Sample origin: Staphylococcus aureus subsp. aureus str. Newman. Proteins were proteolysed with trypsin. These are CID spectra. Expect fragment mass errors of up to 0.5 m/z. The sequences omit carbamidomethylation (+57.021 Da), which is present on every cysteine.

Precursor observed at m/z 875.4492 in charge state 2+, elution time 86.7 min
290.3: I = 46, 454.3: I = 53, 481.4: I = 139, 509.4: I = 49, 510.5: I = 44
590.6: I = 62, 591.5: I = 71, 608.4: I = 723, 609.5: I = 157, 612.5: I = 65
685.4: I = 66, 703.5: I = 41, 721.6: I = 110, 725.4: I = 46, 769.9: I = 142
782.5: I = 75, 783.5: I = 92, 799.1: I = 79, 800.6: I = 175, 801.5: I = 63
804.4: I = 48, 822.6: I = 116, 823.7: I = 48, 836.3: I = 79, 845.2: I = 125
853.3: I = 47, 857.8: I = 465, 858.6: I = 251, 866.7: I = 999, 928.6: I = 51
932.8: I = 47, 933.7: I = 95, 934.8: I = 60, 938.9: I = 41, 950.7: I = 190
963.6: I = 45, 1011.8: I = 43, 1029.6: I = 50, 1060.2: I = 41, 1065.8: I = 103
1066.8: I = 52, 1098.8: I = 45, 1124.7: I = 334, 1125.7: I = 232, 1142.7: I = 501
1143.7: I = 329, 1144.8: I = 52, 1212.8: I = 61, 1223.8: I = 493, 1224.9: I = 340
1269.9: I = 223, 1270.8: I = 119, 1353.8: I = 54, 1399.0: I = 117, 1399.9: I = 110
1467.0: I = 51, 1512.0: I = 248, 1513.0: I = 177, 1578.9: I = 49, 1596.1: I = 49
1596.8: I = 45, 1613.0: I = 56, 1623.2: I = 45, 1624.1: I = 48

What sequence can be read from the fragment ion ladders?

Precursor neutral mass is 1748.884 Da (m/z 875.4492, charge state 2+).

y ions read from the C-terminal end; the starting point is water plus a proton (19.018):
y 608.4: +589.4 = an unresolved gap
y 721.6: +113.2 = L/I
y 822.6: +101.0 = T
y 950.7: +128.1 = K/Q
y 1065.8: +115.1 = D
y 1212.8: +147.0 = F
y 1269.9: +57.1 = G
y 1399.0: +129.1 = E
y 1512.0: +113.0 = L/I
y 1613.0: +101.0 = T
End of the y ladder to MH+: 136.9 = H

Stepping through the b ions from the N-terminus, beginning from a proton (1.007):
b 481.4: +480.4 = an unresolved gap
b 685.4: +204.0 = possibly F + G, or G + M(+15.99) (order not shown)
b 800.6: +115.2 = D
b 928.6: +128.0 = K/Q
b 1029.6: +101.0 = T
b 1142.7: +113.1 = L/I
b 1353.8: +211.1 = possibly N + P (order not shown)
b 1467.0: +113.2 = L/I
MH+ less water exceeds the last b ion by 264.9, corresponding to possibly H + K/Q (order not shown)

That gives HTLEGFD(K/Q)TL[gap 211.1]L[gap 264.9]; these steps do not settle the rest. L is written for L/I.

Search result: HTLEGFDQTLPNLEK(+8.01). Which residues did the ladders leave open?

Gap 211.1 -> PN (211.096)
Gap 264.9 -> EK(+8.01) (265.152)
Calculated mass 1748.882 Da; observed 1748.884 Da.

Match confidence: near certain, 99%
Marked peaks:
608.4 → y5
721.6 → y6 +L
822.6 → y7 +T
950.7 → y8 +Q
1065.8 → y9 +D
1212.8 → y10 +F
1269.9 → y11 +G
1399.0 → y12 +E
1512.0 → y13 +L
1613.0 → y14 +T
481.4 → b4
685.4 → b6 +GF
800.6 → b7 +D
928.6 → b8 +Q
1029.6 → b9 +T
1142.7 → b10 +L
1353.8 → b12 +PN
1467.0 → b13 +L
590.6 → y5-H2O
591.5 → y5-NH3
703.5 → y6-H2O
932.8 → y8-H2O
933.7 → y8-NH3
782.5 → b7-H2O
783.5 → b7-NH3
1011.8 → b9-H2O
1124.7 → b10-H2O
1578.9 → b14-NH3
866.7 → precursor-H2O(2+)
609.5 → y5 isotope
801.5 → b7 isotope
823.7 → y7 isotope
934.8 → y8-NH3 isotope
1066.8 → y9 isotope
1143.7 → b10 isotope
1270.8 → y11 isotope
1399.9 → y12 isotope
1513.0 → y13 isotope